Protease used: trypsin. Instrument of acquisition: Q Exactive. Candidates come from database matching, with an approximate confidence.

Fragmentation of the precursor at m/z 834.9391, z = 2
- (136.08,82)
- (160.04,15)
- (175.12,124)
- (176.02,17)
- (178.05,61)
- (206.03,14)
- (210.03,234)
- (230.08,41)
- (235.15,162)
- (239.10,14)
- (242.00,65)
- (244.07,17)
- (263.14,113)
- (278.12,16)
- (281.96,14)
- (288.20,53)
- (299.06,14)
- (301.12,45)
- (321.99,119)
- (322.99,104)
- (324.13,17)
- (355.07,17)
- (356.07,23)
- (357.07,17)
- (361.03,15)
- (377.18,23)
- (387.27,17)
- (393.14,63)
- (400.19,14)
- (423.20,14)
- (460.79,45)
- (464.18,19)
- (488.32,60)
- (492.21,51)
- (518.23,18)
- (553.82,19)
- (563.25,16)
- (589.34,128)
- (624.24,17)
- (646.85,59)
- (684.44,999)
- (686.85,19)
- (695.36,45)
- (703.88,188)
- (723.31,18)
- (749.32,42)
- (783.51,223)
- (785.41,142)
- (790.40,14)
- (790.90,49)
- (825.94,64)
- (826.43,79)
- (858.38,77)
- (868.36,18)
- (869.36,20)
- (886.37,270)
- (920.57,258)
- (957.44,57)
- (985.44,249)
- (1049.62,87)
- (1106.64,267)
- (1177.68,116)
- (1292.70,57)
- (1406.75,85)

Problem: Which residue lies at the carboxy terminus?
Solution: R, that is, arginine.

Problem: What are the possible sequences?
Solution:
* VYNDAGEHVPVTVLR | 0.99

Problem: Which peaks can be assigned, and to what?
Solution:
175.12 y1
288.20 y2
387.27 y3
488.32 y4
684.44 y6
783.51 y7
920.57 y8
460.79 y8(2+)
1049.62 y9
1106.64 y10
553.82 y10(2+)
1177.68 y11
589.34 y11(2+)
1292.70 y12
646.85 y12(2+)
1406.75 y13
703.88 y13(2+)
785.41 y14(2+)
263.14 b2
377.18 b3
492.21 b4
563.25 b5
749.32 b7
886.37 b8
985.44 b9
695.36 y13-NH3(2+)
868.36 b8-H2O
235.15 a2
858.38 a8
957.44 a9
825.94 p-H2O(2+)
826.43 p-NH3(2+)
230.08 int(ND)
278.12 int(YN)
301.12 int(NDA)
324.13 int(GEH)
393.14 int(YND)
423.20 int(GEHV)
464.18 int(YNDA)
136.08 imm. Y

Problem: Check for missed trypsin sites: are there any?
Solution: No missed sites.

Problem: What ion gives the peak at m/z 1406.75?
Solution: m/z 1406.75 is identified as y13, representing the last 13 residues (NDAGEHVPVTVLR), charge 1+.

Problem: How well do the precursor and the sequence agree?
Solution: Against the calculated m/z of 834.9388, the error is +0.3 ppm.

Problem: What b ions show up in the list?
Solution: b2, b3, b4, b5, b7, b8 and b9.